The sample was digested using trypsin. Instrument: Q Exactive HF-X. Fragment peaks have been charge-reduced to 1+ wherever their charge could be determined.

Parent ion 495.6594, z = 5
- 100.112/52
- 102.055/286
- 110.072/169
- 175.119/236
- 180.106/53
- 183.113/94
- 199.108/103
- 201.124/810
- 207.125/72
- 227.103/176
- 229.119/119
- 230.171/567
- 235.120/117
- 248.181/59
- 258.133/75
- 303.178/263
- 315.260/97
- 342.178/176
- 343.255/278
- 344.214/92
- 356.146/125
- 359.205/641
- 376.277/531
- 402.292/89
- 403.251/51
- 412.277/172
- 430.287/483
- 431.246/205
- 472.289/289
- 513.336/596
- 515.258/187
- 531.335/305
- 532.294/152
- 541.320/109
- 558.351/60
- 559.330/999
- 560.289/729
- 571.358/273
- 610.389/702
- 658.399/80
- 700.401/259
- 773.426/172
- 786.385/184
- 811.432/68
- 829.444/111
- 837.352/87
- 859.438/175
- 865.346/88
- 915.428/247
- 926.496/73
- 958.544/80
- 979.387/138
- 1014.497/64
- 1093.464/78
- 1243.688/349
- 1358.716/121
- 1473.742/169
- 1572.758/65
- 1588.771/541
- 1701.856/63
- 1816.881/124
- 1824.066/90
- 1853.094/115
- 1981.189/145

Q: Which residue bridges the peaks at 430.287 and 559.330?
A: The two peaks differ by 129.043; this matches glutamate (E), residue mass 129.043.

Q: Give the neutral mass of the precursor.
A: From (m/z − 1.00728) × 5 we get 2473.261 Da.

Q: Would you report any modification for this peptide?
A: Yes, list a TMT 6/10/11-plex tag on the N-terminus and a TMT 6/10/11-plex tag on K17.

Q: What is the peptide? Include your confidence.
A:
- [TMT6plex]-LSEVDIDDDERPHNPHK[TMT6plex] [high]

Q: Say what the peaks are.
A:
102.055 → immonium E
110.072 → immonium H
201.124 → int. EV-CO
207.125 → int. PH-CO
229.119 → int. EV
230.171 → whole tag
235.120 → int. PH
315.260 → a1
343.255 → b1
376.277 → y1
402.292 → a2
412.277 → b2-H2O
430.287 → b2
431.246 → y5(2+)
513.336 → y2
531.335 → a3
541.320 → b3-H2O
559.330 → b3
610.389 → y3
658.399 → b4
773.426 → b5
958.544 → y6
1243.688 → y8
1358.716 → y9
1473.742 → y10
1588.771 → y11
1701.856 → y12
1816.881 → y13